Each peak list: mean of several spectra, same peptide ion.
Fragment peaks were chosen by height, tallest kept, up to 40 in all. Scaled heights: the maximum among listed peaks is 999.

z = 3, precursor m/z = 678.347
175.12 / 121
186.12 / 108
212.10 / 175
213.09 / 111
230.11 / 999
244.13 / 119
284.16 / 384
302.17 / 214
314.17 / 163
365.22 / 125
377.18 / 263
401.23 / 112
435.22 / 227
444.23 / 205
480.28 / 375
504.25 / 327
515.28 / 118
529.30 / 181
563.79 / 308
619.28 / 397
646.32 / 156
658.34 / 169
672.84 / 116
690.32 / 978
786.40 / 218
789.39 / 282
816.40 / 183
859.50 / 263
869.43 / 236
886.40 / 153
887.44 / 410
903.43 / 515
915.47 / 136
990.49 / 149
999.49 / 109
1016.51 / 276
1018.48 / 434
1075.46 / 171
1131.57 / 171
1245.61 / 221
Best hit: RVAMGMGQEDVSALREVGK (confidence 90%)
Formula: C83H145N27O28S2; Calculated mass: 2032.0194 Da; Explained intensity: 8%; Cleavages seen: 4 of 18; Species: Escherichia coli
Peak labels: 186.12 is y2-18, 515.28 is b5, 646.32 is b6, 859.50 is y8, 1075.46 is b10

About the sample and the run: Sampled organism(s): Escherichia coli. Fragmentation method: HCD.